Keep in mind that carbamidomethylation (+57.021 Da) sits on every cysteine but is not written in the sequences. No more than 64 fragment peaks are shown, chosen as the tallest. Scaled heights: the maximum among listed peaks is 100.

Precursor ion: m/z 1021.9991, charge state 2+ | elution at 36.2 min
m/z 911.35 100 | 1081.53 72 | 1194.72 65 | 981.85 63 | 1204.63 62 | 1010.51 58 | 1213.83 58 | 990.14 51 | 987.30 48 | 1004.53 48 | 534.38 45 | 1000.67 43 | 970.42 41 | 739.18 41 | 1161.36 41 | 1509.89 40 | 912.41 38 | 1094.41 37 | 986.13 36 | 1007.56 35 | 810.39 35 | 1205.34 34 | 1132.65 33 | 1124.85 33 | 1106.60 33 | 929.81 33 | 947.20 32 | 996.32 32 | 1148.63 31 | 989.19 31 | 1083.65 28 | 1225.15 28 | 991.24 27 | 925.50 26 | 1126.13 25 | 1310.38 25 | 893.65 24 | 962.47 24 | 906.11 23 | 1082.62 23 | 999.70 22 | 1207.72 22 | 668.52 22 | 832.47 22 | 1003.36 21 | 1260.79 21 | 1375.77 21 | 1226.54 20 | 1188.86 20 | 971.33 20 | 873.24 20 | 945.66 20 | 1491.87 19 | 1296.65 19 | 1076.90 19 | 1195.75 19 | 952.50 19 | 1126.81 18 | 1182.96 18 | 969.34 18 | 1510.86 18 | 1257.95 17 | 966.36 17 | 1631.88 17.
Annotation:
mz,ion
911.35,y8+
1081.53,y10+
1194.72,y11+
1010.51,y9+
912.41,y8+ isotope
810.39,y7+
1132.65,b10+
962.47,b8+
1082.62,y10+ isotope
832.47,b7-NH3+
1375.77,b13+
1195.75,y11+ isotope
1631.88,y14+
Match: LAINCNYLAVTAACMMVK - firm
Mods: only the fixed ones | Precursor mass error: +0.7 ppm | Cleavages seen: 7 of 17 | Source protein: Glycosyl transferase family 2 (B2M23_07250, A0AAC9QTE5) | Position in protein: 594-611 | Precursor neutral mass: 2041.984 Da

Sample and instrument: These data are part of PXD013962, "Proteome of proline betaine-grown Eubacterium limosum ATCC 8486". The sample was taken from Eubacterium limosum. Experimental condition: strain: ATCC 8486; material: cells; medium: defined medium with 50 mM proline betaine; treatment: growth substrate proline betaine. The proteins were cleaved with trypsin. MS instrument: Orbitrap Fusion. The fragment scans are low resolution (about ±0.5 m/z).